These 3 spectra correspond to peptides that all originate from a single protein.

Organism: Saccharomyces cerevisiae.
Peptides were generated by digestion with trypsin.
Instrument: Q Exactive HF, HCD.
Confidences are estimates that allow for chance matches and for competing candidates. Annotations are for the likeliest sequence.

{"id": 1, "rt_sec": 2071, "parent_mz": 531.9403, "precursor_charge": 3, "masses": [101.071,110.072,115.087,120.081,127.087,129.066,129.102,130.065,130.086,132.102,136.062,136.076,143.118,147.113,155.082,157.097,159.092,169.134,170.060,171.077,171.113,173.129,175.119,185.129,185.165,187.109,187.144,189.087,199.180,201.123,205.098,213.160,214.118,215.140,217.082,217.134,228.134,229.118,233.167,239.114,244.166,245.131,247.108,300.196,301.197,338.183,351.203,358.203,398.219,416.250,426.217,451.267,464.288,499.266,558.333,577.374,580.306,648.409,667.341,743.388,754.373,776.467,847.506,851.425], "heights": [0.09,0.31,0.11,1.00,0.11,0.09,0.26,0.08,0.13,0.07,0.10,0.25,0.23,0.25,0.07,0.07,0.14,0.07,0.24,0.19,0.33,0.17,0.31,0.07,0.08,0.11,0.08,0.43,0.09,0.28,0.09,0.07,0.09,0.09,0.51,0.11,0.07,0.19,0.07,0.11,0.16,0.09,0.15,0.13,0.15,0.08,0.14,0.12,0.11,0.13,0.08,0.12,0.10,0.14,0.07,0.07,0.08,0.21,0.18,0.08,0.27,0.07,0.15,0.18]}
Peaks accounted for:
mz,ion
110.072,Imm-H
120.081,Imm-F
136.076,Imm-Y
175.119,y1
233.167,a2
338.183,y2
398.219,b3
426.217,y7^2
451.267,y3
499.266,b4
580.306,y4
667.341,y5
743.388,b6
754.373,y6
851.425,y7
Potential peptides: {"FLHTPFPSSEIYR": 0.99}

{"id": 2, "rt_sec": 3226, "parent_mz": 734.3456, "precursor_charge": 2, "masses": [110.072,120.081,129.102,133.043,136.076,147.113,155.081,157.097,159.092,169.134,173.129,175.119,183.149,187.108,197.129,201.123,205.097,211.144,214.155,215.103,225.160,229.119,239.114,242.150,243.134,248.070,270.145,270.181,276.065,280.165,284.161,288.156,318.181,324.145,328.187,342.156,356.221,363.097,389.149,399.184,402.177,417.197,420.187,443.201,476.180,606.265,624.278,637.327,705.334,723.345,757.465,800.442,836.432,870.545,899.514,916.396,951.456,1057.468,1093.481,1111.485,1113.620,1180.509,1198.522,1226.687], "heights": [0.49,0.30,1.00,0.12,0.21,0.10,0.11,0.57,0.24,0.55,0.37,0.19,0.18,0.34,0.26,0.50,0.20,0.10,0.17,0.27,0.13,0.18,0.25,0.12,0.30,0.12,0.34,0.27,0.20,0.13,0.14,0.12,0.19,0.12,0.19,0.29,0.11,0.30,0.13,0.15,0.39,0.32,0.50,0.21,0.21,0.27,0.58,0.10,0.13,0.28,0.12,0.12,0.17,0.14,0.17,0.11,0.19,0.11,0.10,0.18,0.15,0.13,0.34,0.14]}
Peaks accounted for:
mz,ion
110.072,Imm-H
120.081,Imm-F
129.102,a2
133.043,Imm-C(cam)
136.076,Imm-Y
157.097,b2
173.129,int. LS-CO
201.123,int. LS
205.097,int. GF
229.119,int. DL
239.114,int. HT
248.070,int. SC[+57.0215]
270.181,b3
276.065,int. C[+57.0215]D
328.187,int. DLV
342.156,int. GFH
363.097,int. SC[+57.0215]D
389.149,int. C[+57.0215]DL
402.177,y3-H2O
420.187,y3
443.201,int. GFHT
476.180,int. LSC[+57.0215]D
606.265,y5-H2O
624.278,y5
705.334,y6-H2O
723.345,y6
836.432,y7
951.456,y8
1093.481,y9-H2O
1111.485,y9
1180.509,y10-H2O
1198.522,y10
Potential peptides: {"GVLSC[+57.0215]DLVGFHTY": 0.90}

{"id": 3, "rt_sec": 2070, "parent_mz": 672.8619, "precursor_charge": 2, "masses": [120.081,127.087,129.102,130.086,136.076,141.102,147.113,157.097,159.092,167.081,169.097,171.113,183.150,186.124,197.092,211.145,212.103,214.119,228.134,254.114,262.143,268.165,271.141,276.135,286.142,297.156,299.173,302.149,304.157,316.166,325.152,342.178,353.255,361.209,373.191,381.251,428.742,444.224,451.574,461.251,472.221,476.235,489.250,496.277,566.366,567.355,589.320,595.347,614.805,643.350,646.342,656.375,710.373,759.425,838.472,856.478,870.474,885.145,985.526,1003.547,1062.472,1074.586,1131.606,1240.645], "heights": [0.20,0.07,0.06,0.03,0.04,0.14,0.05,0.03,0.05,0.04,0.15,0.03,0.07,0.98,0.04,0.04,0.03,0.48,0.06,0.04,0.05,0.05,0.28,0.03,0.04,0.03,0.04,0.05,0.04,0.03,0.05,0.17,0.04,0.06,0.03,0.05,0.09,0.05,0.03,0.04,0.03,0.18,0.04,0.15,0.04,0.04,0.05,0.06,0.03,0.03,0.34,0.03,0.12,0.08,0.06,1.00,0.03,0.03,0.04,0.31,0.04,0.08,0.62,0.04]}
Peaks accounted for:
mz,ion
120.081,Imm-F
129.102,y1-H2O
130.086,y1-NH3
147.113,y1
157.097,int. VG
171.113,int. IG
183.150,int. PI-CO
186.124,a2
197.092,b2-NH3
211.145,int. PI
214.119,b2
228.134,int. VGA
254.114,b3-NH3
262.143,y2
268.165,int. PIG
271.141,b3
276.135,int. GAF
286.142,int. GID
316.166,int. AFP
325.152,b4-NH3
342.178,b4
361.209,y3
381.251,int. PIGI
428.742,y8^2
461.251,a5
472.221,b5-NH3
476.235,y4
489.250,b5
496.277,int. PIGID
589.320,y5
595.347,int. PIGIDV
646.342,y6
759.425,y7
838.472,y8-H2O
856.478,y8
1003.547,y9
1074.586,y10
1131.606,y11
Potential peptides: {"NVGAFPIGIDVDK": 0.99}

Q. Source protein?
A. Alpha,alpha-trehalose-phosphate synthase [UDP-forming] 56 kDa subunit (TPS1, Q00764).

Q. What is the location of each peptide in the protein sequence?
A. FLHTPFPSSEIYR (183-195), GVLSCDLVGFHTY (206-218), NVGAFPIGIDVDK (249-261).

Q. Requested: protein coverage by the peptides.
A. The covered part amounts to 39 of 495 residues (8%).